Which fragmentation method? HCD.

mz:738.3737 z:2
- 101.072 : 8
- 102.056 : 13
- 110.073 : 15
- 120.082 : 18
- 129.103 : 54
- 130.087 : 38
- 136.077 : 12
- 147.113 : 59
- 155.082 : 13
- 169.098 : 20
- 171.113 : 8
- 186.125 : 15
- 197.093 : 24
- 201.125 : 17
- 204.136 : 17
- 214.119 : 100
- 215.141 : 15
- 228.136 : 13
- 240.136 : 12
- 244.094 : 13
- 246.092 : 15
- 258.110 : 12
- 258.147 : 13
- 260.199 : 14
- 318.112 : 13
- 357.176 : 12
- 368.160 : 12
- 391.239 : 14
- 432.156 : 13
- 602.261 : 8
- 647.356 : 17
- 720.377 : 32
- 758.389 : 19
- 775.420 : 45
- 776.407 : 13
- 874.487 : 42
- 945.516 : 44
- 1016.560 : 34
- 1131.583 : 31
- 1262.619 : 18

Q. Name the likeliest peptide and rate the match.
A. VNMDAAVQQQMLK
ID confidence: 99%

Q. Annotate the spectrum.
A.
  147.113 y(1)
  260.199 y(2)
  391.239 y(3)
  647.356 y(5)
  775.420 y(6)
  874.487 y(7)
  945.516 y(8)
  1016.560 y(9)
  1131.583 y(10)
  1262.619 y(11)
  214.119 b(2)
  602.261 b(6)
  129.103 y(1)-H2O
  130.087 y(1)-NH3
  758.389 y(6)-NH3
  197.093 b(2)-NH3
  186.125 a(2)
  171.113 int AV
  228.136 int VQ
  246.092 int NM
  258.110 int DAA
  318.112 int MDA
  357.176 int DAAV
  432.156 int NMDA
  101.072 imm Q